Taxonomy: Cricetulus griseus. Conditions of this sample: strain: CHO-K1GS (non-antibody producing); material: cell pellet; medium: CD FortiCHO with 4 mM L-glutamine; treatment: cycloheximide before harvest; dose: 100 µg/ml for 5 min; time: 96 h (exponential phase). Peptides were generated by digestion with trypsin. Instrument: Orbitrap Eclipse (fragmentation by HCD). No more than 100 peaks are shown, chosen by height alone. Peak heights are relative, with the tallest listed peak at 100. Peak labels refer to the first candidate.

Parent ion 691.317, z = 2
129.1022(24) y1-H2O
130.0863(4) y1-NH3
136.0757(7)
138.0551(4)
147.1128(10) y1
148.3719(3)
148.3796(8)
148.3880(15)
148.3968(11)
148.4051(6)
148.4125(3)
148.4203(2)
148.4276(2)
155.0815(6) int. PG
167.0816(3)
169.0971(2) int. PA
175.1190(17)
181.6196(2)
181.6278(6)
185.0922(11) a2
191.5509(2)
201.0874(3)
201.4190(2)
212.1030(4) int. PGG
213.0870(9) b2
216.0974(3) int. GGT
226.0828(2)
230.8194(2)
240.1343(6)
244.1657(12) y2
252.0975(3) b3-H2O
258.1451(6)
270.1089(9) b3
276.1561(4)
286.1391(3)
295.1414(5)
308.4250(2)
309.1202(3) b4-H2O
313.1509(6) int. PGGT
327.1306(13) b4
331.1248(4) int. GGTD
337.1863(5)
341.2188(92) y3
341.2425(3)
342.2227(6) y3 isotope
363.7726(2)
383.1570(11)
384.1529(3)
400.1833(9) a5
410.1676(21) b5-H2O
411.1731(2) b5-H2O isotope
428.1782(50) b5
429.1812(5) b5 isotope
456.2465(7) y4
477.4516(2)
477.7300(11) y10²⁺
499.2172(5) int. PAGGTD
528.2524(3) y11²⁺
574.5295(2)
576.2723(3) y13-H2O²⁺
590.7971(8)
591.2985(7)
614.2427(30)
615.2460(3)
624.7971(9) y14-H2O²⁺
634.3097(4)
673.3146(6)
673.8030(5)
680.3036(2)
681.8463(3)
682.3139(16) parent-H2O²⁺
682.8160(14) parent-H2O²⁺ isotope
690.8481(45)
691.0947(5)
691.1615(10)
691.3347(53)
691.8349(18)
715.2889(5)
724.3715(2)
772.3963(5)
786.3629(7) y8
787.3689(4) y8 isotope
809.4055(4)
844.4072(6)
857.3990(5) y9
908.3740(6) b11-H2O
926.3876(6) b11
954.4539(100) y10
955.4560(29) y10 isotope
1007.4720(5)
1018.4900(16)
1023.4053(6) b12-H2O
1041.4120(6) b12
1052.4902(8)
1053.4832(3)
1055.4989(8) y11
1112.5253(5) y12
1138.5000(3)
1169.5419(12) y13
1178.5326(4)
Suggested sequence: DPGGTPAGGTDDPPK
How sure: near certain
Modifications: none
Molecular formula: C57H88N16O24
Calculated mass: 1380.6157 Da
Explained intensity: 58%
Cleavages seen: 10 of 14
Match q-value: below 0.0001
Neutral mass: 1380.619 Da
Residues the ladder does not order: D1-P2, G8-D11